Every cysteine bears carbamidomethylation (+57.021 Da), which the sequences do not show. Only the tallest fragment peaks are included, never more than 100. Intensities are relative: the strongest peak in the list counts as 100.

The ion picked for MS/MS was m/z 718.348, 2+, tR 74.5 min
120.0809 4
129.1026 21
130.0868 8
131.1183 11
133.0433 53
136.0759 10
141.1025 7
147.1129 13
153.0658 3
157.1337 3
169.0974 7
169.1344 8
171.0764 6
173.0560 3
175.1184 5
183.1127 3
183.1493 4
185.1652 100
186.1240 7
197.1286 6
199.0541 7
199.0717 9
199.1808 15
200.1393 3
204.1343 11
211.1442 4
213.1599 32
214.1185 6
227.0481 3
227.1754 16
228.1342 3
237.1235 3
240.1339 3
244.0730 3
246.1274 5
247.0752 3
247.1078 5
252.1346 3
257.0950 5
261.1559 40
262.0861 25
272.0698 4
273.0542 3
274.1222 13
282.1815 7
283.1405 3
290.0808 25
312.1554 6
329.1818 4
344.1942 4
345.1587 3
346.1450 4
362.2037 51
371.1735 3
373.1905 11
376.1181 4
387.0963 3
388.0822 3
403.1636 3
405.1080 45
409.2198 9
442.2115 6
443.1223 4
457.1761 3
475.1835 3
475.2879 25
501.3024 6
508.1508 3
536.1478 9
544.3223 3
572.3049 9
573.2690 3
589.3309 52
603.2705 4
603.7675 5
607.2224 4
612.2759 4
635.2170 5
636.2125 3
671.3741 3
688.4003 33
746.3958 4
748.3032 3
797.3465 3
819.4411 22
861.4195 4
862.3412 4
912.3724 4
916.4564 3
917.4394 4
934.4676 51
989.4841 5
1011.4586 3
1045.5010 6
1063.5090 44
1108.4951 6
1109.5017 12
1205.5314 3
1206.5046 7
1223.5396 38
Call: VLCEDMVNLTGGK (prob. 99%)
Formula: C59H102N16O21S2
Calculated monoisotopic mass: 1434.6847 Da
Explained intensity: 75%
Backbone bonds with an ion: 11 of 12
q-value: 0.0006
Fragment annotation:
- y1, 147.1129
- y2, 204.1343
- y3, 261.1559
- y4, 362.2037
- y5, 475.2879
- y6, 589.3309
- y7, 688.4003
- y8, 819.4411
- y9, 934.4676
- y10, 1063.5090
- y11, 1223.5396
- y11^2+, 612.2759
- b2, 213.1599
- b3, 373.1905
- b6, 748.3032
- y1-18, 129.1026
- y1-17, 130.0868
- y2-18, 186.1240
- y4-18, 344.1942
- y6-17, 572.3049
- y7-17, 671.3741
- y9-18, 916.4564
- y9-17, 917.4394
- y10-18, 1045.5010
- y11-18, 1205.5314
- y11-17, 1206.5046
- y11-18^2+, 603.2705
- a2, 185.1652
- internal NL-28, 200.1393
- internal VN, 214.1185
- internal NL, 228.1342
- internal LC-28, 246.1274
- internal DM, 247.0752
- internal CE-28, 262.0861
- internal CE-18, 272.0698
- internal LC, 274.1222
- internal CE, 290.0808
- internal NLT, 329.1818
- internal MVN, 345.1587
- internal DMV, 346.1450
- internal EDM, 376.1181
- internal CED-18, 387.0963
- internal LCE, 403.1636
- internal CED, 405.1080
- internal EDMV, 475.1835
- internal CEDM, 536.1478
- Imm-C(cam), 133.0433
- y11-18^2+ iso1, 603.7675

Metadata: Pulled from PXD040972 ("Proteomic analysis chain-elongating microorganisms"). The sample: organism: Clostridium kluyveri-dominated enrichment culture; material: cell pellet; medium: mineral medium. The peptides result from digestion with trypsin. Tandem mass spectra were obtained on Q Exactive by means of HCD fragmentation.